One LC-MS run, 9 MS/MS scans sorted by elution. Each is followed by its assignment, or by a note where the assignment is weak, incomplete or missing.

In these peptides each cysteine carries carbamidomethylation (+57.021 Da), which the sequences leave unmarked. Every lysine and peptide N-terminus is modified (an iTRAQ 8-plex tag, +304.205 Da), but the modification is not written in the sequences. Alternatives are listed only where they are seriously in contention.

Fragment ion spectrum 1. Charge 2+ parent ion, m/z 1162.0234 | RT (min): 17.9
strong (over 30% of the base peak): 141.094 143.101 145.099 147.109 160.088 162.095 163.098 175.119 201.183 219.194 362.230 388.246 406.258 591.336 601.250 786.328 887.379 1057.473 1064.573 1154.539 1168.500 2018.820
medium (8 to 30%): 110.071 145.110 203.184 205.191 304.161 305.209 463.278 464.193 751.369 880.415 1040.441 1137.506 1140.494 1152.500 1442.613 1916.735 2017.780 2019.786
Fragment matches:
  175.119 y1 +R
  304.161 y2 +E
  464.193 y3 +C
  601.250 y4 +H
  786.328 y6 +GQ
  887.379 y7 +T
  1057.473 y9 +GI
  1154.539 y10 +P
  1442.613 y12 +CQ
  406.258 b1 +T
  463.278 b2 +G
  591.336 b3 +Q
  751.369 b4 +C
  880.415 b5 +E
  1040.441 b6 +C
  1168.500 b7 +Q
  1137.506 y10-NH3
  1152.500 precursor-H2O 2+
  110.071 imm. H
  305.209 cleaved tag
Sequences that fit:
1. TGQCECQPGITGQHCER via the M+1 peak (prob. 0.99)

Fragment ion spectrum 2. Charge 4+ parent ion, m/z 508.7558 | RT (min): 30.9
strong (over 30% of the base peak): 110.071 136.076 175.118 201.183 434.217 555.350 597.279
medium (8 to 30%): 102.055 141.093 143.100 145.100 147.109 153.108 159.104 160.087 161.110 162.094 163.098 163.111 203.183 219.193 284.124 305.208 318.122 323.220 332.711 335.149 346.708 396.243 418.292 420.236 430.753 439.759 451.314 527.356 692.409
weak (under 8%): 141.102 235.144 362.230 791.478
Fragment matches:
  175.118 y1 +R
  335.149 y2 +C
  434.217 y3 +V
  597.279 y4 +Y
  418.292 b1 +L
  555.350 b2 +H
  692.409 b3 +H
  346.708 b3 2+
  791.478 b4 +V
  396.243 b4 2+
  439.759 b5 2+ +S
  318.122 y2-NH3
  430.753 b5-H2O 2+
  527.356 a2
  284.124 int(PAD)
  102.055 imm. E
  110.071 imm. H
  136.076 imm. Y
Sequences that fit:
1. LHHVSPADSGEYVCR via the M+1 peak (prob. 0.99)

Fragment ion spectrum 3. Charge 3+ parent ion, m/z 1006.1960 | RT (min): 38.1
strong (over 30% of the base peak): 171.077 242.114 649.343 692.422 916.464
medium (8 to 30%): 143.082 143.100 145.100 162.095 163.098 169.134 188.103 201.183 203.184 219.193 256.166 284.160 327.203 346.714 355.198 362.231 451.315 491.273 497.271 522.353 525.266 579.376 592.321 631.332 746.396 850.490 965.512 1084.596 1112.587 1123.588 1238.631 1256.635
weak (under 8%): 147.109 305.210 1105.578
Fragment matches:
  451.315 y1 +K
  522.353 y2 +A
  579.376 y3 +G
  692.422 y4 +P(ox)
  346.714 y4 2+
  850.490 y6 +GT
  965.512 y7 +D
  1123.588 y9 +GT
  362.231 b1 +G
  491.273 b2 +E
  592.321 b3 +T
  649.343 b4 +G
  746.396 b5 +P
  916.464 b7 +P(ox)G
  1112.587 b9 +PV
  1256.635 b11 +GS
  1105.578 y9-H2O
  631.332 b4-H2O
  1238.631 b11-H2O
  1084.596 a9
  143.082 int(P(ox)G-CO)
  171.077 int(P(ox)G)
  242.114 int(P(ox)GA)
  284.160 int(P(ox)GL)
  355.198 int(LP(ox)GA)
  525.266 int(P(ox)GLP(ox)GA)
  305.210 cleaved tag
Sequences that fit:
1. GETGPP(ox)GPVGSP(ox)GLP(ox)GAIGTDGTP(ox)GAK (prob. 0.75)

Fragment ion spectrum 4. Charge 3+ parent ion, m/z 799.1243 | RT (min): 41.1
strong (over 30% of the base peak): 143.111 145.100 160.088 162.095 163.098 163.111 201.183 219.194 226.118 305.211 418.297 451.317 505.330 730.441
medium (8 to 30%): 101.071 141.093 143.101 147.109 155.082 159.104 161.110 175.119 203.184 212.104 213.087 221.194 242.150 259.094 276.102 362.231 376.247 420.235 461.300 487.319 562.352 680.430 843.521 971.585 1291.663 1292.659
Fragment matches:
  451.317 y1 +K
  680.430 y3 +TQ
  418.297 b1 +I
  505.330 b2 +S
  730.441 b4 +PQ
  843.521 b5 +I
  971.585 b6 +Q
  562.352 y2-NH3
  487.319 b2-H2O
  101.071 imm. Q
  305.211 cleaved tag
Sequences that fit:
1. ISPQIQLSGQTEQTQK via the M+1 peak (prob. 0.85)

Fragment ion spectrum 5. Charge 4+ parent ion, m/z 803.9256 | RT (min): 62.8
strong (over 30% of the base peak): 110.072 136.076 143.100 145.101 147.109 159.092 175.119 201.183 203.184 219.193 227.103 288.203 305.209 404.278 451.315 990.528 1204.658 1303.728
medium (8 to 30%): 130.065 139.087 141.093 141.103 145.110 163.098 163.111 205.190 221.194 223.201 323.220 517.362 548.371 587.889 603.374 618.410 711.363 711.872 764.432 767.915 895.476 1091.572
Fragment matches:
  451.315 y1 +K
  603.374 b3 +QGL
  895.476 b5 +YE
  110.072 imm. H
  136.076 imm. Y
Sequences that fit:
1. QGLYELSASN(deam)FELHVAQGDHFIK (prob. 0.15)
2. QGLYELSASNFELHVAQGDHFIK via the M+1 peak (prob. 0.15)
Deamidation and a 13C precursor both add about 1 Da.

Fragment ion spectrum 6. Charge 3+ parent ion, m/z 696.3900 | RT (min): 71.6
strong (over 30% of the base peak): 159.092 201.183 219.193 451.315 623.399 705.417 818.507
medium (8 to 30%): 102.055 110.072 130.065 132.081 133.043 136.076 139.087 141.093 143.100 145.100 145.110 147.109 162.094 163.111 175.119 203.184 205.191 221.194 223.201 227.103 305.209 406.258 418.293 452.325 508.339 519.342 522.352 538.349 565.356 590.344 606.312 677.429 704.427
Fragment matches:
  451.315 y1 +K
  522.352 y2 +A
  623.399 y3 +T
  406.258 b1 +T
  519.342 b2 +L
  705.417 b3 +W
  818.507 b4 +I
  677.429 a3
  102.055 imm. E
  133.043 imm. C(cam)
  159.092 imm. W
  305.209 cleaved tag
Sequences that fit:
1. TLWIWECGITAK via the M+1 peak (prob. 0.99)

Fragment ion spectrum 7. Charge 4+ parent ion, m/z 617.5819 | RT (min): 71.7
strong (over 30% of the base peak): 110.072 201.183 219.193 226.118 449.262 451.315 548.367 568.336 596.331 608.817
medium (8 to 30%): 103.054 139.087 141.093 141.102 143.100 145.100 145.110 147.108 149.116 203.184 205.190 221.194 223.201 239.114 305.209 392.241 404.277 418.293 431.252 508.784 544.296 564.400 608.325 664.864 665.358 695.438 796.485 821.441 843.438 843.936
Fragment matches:
  451.315 y1 +K
  548.367 y2 +P
  695.438 y3 +F
  796.485 y4 +T
  664.864 y8 2+
  392.241 b1 +S
  449.262 b2 +G
  596.331 b3 +F
  821.441 b5 +PQ
  431.252 b2-H2O
  568.336 a3
  226.118 int(PQ)
  239.114 int(TH)
  110.072 imm. H
  305.209 cleaved tag
Sequences that fit:
1. SGFPQVSMFFTHTFPK via the M+1 peak (prob. 0.99)

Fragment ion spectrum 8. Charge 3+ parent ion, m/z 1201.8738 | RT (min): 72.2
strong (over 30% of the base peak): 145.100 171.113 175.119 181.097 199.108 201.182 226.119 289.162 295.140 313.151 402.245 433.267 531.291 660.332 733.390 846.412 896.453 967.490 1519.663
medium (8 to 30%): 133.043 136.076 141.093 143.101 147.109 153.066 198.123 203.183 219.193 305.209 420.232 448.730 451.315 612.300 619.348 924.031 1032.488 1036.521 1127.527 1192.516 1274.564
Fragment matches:
  175.119 y1 +R
  289.162 y2 +N
  402.245 y3 +I
  531.291 y4 +E
  660.332 y5 +E
  846.412 y6 +W
  1032.488 y7 +W
  1192.516 y8 +C
  1519.663 y11 +PTE
  433.267 b1 +Q
  619.348 b2 +W
  733.390 b3 +N
  896.453 b4 +Y
  967.490 b5 +A
  1127.527 b6 +C
  1274.564 b7 +M(ox)
  171.113 int(LG)
  181.097 int(PT-H2O)
  198.123 int(PQ-CO)
  199.108 int(PT)
  226.119 int(PQ)
  295.140 int(PQS-H2O)
  313.151 int(PQS)
  612.300 int(PQSLGE)
  133.043 imm. C(cam)
  136.076 imm. Y
Sequences that fit:
1. QWNYACM(ox)PTPQSLGEPTECWWEEINR via the M+1 peak (prob. 0.90)

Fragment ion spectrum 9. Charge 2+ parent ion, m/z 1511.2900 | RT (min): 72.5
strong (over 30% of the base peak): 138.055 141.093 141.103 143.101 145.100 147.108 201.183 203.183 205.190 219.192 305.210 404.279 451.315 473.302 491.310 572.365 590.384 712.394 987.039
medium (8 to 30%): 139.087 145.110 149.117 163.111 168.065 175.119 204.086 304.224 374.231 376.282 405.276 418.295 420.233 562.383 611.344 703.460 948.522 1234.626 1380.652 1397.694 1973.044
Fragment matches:
  451.315 y1 +K
  611.344 y2 +C
  712.394 y3 +T
  404.279 b1 +V
  491.310 b2 +S
  703.460 b4 +VL
  1234.626 b8
  1397.694 b9 +Y
  473.302 b2-H2O
  572.365 b3-H2O
  376.282 a1
  562.383 a3
  305.210 cleaved tag
Sequences that fit:
1. VSVLCQENYLIQEGEEITCK via the M+1 peak (prob. 0.80)
2. VSVLCQENYLIQ(deam)EGEEITCK (prob. 0.05)
Deamidation and a 13C precursor both add about 1 Da.

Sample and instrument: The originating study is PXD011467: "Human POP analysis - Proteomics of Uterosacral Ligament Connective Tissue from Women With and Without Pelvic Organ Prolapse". Source species: Homo sapiens. Tissue ground in liquid nitrogen, extracted in SDS/DTT/Tris buffer at 95 °C with sonication, tryptic digestion, iTRAQ labelling, LC-MS/MS on a Q Exactive. Sample details: material: uterosacral ligament connective tissue. Proteins were digested with trypsin. The data come from Q Exactive.